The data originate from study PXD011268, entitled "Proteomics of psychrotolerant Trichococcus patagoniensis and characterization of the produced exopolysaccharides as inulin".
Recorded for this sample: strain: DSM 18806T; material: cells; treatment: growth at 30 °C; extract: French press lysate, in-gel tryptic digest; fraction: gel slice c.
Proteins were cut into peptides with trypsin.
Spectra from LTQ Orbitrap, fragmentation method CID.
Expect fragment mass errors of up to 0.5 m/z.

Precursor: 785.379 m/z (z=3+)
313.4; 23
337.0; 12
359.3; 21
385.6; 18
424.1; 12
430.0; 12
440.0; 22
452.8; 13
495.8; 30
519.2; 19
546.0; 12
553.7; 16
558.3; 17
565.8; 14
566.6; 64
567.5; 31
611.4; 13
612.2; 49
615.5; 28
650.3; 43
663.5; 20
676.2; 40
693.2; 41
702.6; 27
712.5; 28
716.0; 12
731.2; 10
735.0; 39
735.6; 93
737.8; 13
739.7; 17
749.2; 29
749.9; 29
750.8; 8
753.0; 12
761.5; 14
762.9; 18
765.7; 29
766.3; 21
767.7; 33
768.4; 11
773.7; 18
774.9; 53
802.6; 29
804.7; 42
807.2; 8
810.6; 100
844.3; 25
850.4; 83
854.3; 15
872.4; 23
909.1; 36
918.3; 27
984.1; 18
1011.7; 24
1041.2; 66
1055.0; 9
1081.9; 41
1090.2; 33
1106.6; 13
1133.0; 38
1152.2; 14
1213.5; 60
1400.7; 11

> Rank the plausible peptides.
1) DLSVDHLTAQAAYYASEMNVR [secure, 98%]

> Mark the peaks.
y4	519.2
b12++	612.2
b13++	693.2
y6	735.6
y13++	737.8
b14++	774.9
b15++	810.6
y15++	844.3
b16++	854.3
b18++	984.1
b19++	1041.2
b20++	1090.2

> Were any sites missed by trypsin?
No.

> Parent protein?
Uncharacterized protein (AIM24 family) (C8U37_11827, A0A2T5IEH8), residues 30 to 50.

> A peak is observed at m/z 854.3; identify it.
m/z 854.3 is b16++: the first 16 residues (DLSVDHLTAQAAYYAS), charge 2+.

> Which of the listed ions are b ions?
b12, b13, b14, b15, b16, b18, b19 and b20.